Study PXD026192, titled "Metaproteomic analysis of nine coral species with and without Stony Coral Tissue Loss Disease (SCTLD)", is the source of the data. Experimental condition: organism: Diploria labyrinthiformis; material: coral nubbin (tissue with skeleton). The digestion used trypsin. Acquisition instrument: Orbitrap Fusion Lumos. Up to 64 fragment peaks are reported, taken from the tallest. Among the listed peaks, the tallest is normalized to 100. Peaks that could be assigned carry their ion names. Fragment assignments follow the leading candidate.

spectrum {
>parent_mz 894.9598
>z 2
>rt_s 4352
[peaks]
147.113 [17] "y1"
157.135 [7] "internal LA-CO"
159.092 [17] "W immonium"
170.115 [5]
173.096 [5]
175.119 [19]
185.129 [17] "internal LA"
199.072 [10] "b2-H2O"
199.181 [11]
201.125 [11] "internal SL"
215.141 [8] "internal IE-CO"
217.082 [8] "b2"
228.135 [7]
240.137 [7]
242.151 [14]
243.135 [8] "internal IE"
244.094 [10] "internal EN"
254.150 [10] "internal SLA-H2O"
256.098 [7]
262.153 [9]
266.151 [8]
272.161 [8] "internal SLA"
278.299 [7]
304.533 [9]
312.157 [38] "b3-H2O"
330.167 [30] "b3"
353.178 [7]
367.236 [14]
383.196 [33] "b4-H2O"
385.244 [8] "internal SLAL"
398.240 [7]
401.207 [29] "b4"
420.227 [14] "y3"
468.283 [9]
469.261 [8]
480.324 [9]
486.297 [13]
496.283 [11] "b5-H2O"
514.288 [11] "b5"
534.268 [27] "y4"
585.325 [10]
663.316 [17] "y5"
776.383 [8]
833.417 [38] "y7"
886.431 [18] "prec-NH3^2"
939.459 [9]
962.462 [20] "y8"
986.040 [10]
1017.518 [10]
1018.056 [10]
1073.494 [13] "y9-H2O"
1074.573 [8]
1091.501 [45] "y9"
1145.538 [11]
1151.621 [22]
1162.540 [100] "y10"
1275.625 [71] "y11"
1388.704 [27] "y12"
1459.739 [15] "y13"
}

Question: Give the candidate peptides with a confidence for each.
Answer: ESLALLAEEGIENSWK (prob. 99%)

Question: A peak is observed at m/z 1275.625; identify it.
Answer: m/z: 1275.625 | Ion: y11 | Description: the last 11 residues (LAEEGIENSWK), charge 1+

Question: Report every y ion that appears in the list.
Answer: y1, y3, y4, y5, y7, y8, y9, y10, y11, y12 and y13.